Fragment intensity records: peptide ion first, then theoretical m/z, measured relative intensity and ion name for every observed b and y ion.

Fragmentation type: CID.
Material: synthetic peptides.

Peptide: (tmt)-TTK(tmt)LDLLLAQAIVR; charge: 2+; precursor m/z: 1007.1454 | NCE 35
    331.218 ... 1 (b(1))
    432.266 ... 1 (b(2))
    458.309 ... 3 (y(4))
    586.367 ... 5 (y(5))
    622.405 ... 19 (b(7)(2+))
    657.404 ... 9 (y(6))
    678.947 ... 24 (b(8)(2+))
    714.466 ... 100 (b(9)(2+))
    770.488 ... 12 (y(7))
    778.495 ... 41 (b(10)(2+))
    789.523 ... 15 (b(3))
    791.516 ... 12 (y(12)(2+))
    814.013 ... 27 (b(11)(2+))
    842.040 ... 15 (y(13)(2+))
    870.555 ... 9 (b(12)(2+))
    883.572 ... 12 (y(8))
    902.608 ... 11 (b(4))
    920.090 ... 16 (b(13)(2+))
    996.656 ... 45 (y(9))
    1017.634 ... 57 (b(5))
    1111.683 ... 19 (y(10))
    1130.719 ... 11 (b(6))
    1224.767 ... 16 (y(11))
    1243.803 ... 14 (b(7))
    1356.887 ... 11 (b(8))
    1427.924 ... 7 (b(9))
    1555.982 ... 4 (b(10))
    1582.025 ... 4 (y(12))
    1627.019 ... 4 (b(11))
    1683.073 ... 8 (y(13))
    1740.104 ... 4 (b(12))
    1839.172 ... 12 (b(13))

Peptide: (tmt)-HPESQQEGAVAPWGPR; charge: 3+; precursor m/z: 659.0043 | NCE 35
    272.172 ... 1 (y(2))
    297.166 ... 3 (b(3)(2+))
    306.666 ... 3 (y(5)(2+))
    329.193 ... 5 (y(3))
    340.682 ... 3 (b(4)(2+))
    342.185 ... 3 (y(6)(2+))
    367.229 ... 11 (b(1))
    404.711 ... 5 (b(5)(2+))
    455.748 ... 3 (y(9)(2+))
    468.740 ... 30 (b(6)(2+))
    515.273 ... 13 (y(4))
    520.270 ... 4 (y(10)(2+))
    533.262 ... 51 (b(7)(2+))
    561.773 ... 28 (b(8)(2+))
    584.299 ... 20 (y(11)(2+))
    593.324 ... 11 (b(3))
    597.291 ... 100 (b(9)(2+))
    612.325 ... 47 (y(5))
    646.825 ... 74 (b(10)(2+))
    648.328 ... 20 (y(12)(2+))
    680.357 ... 6 (b(4))
    682.344 ... 28 (b(11)(2+))
    683.362 ... 58 (y(6))
    691.844 ... 4 (y(13)(2+))
    730.870 ... 5 (b(12)(2+))
    756.365 ... 4 (y(14)(2+))
    782.431 ... 32 (y(7))
    804.892 ... 8 (y(15)(2+))
    808.415 ... 11 (b(5))
    823.910 ... 2 (b(13)(2+))
    852.421 ... 3 (b(14)(2+))
    853.468 ... 9 (y(8))
    900.947 ... 7 (b(15)(2+))
    910.489 ... 44 (y(9))
    936.474 ... 3 (b(6))
    1039.532 ... 11 (y(10))
    1065.516 ... 2 (b(7))
    1193.575 ... 1 (b(9))

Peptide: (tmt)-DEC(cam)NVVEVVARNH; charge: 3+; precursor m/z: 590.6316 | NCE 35
    270.120 ... 3 (y(2))
    298.667 ... 3 (y(5)(2+))
    345.197 ... 4 (b(1))
    348.201 ... 10 (y(6)(2+))
    412.722 ... 8 (y(7)(2+))
    426.221 ... 12 (y(3))
    462.257 ... 16 (y(8)(2+))
    474.240 ... 57 (b(2))
    497.258 ... 53 (y(4))
    511.791 ... 3 (y(9)(2+))
    568.812 ... 8 (y(10)(2+))
    596.326 ... 31 (y(5))
    634.270 ... 9 (b(3))
    648.828 ... 1 (y(11)(2+))
    695.395 ... 42 (y(6))
    713.349 ... 1 (y(12)(2+))
    748.313 ... 66 (b(4))
    750.888 ... 22 (b(11)(2+))
    807.909 ... 100 (b(12)(2+))
    824.437 ... 74 (y(7))
    847.382 ... 81 (b(5))
    923.506 ... 26 (y(8))
    946.450 ... 16 (b(6))
    1075.493 ... 19 (b(7))
    1174.561 ... 5 (b(8))

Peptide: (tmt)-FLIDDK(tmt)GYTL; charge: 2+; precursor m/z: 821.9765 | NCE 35
    377.239 ... 28 (b(1))
    463.263 ... 2 (y(6)(2+))
    490.323 ... 35 (b(2))
    577.319 ... 6 (y(8)(2+))
    595.863 ... 25 (b(6)(2+))
    603.407 ... 26 (b(3))
    624.374 ... 23 (b(7)(2+))
    633.861 ... 1 (y(9)(2+))
    705.905 ... 88 (b(8)(2+))
    718.434 ... 100 (b(4))
    756.429 ... 50 (b(9)(2+))
    810.492 ... 84 (y(5))
    833.461 ... 81 (b(5))
    925.519 ... 83 (y(6))
    1040.546 ... 34 (y(7))
    1153.630 ... 30 (y(8))
    1190.719 ... 1 (b(6))
    1266.714 ... 27 (y(9))

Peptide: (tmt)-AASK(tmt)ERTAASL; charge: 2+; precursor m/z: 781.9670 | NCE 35
    301.207 ... 20 (b(1))
    361.208 ... 14 (y(4))
    372.244 ... 9 (b(2))
    374.203 ... 3 (y(7)(2+))
    459.276 ... 10 (b(3))
    473.292 ... 10 (b(5)(2+))
    551.343 ... 44 (b(6)(2+))
    552.832 ... 11 (y(8)(2+))
    596.348 ... 18 (y(9)(2+))
    601.867 ... 25 (b(7)(2+))
    618.357 ... 72 (y(6))
    631.867 ... 29 (y(10)(2+))
    637.385 ... 44 (b(8)(2+))
    672.904 ... 100 (b(9)(2+))
    716.420 ... 100 (b(10)(2+))
    747.400 ... 35 (y(7))
    816.534 ... 17 (b(4))
    945.577 ... 74 (b(5))
    1101.678 ... 3 (b(6))
    1104.657 ... 11 (y(8))
    1191.689 ... 31 (y(9))
    1262.727 ... 56 (y(10))
    1273.763 ... 3 (b(8))
    1344.800 ... 2 (b(9))

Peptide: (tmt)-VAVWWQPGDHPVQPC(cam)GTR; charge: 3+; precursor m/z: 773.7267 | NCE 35
    329.239 ... 6 (b(1))
    333.188 ... 1 (y(3))
    400.276 ... 10 (b(2))
    457.729 ... 7 (y(8)(2+))
    493.219 ... 1 (y(4))
    499.344 ... 25 (b(3))
    526.259 ... 16 (y(9)(2+))
    583.772 ... 2 (y(10)(2+))
    590.271 ... 38 (y(5))
    612.283 ... 2 (y(11)(2+))
    660.809 ... 56 (y(12)(2+))
    685.423 ... 40 (b(4))
    703.364 ... 40 (b(10)(2+))
    718.330 ... 15 (y(6))
    724.839 ... 2 (y(13)(2+))
    751.891 ... 20 (b(11)(2+))
    801.425 ... 12 (b(12)(2+))
    817.398 ... 11 (y(7))
    865.454 ... 36 (b(13)(2+))
    871.503 ... 23 (b(5))
    910.918 ... 2 (y(15)(2+))
    913.981 ... 3 (b(14)(2+))
    914.451 ... 100 (y(8))
    960.452 ... 3 (y(16)(2+))
    993.996 ... 2 (b(15)(2+))
    995.971 ... 8 (y(17)(2+))
    999.561 ... 71 (b(6))
    1051.510 ... 14 (y(9))
    1073.031 ... 4 (b(17)(2+))
    1153.636 ... 2 (b(8))
    1166.537 ... 2 (y(10))
    1223.559 ... 3 (y(11))
    1268.662 ... 16 (b(9))
    1320.611 ... 22 (y(12))
    1405.721 ... 3 (b(10))

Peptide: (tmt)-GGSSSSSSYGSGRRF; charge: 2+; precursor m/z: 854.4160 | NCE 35
    518.277 ... 2 (b(4))
    605.309 ... 2 (b(5))
    679.363 ... 1 (y(6))
    692.341 ... 2 (b(6))
    693.826 ... 6 (b(13)(2+))
    711.324 ... 2 (y(14)(2+))
    771.877 ... 100 (b(14)(2+))
    779.373 ... 2 (b(7))
    866.405 ... 2 (b(8))
    1029.469 ... 3 (b(9))
    1086.490 ... 2 (b(10))
    1103.523 ... 2 (y(10))
    1173.522 ... 3 (b(11))
    1190.555 ... 2 (y(11))
    1230.544 ... 1 (b(12))
    1386.645 ... 4 (b(13))

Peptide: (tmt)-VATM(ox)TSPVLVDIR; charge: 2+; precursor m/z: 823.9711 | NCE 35
    288.203 ... 78 (y(2))
    329.239 ... 11 (b(1))
    400.276 ... 22 (b(2))
    749.406 ... 11 (b(5))
    811.504 ... 11 (y(7))
    836.439 ... 22 (b(6))
    999.583 ... 11 (y(9))
    1318.703 ... 11 (y(12))
    1359.739 ... 100 (b(11))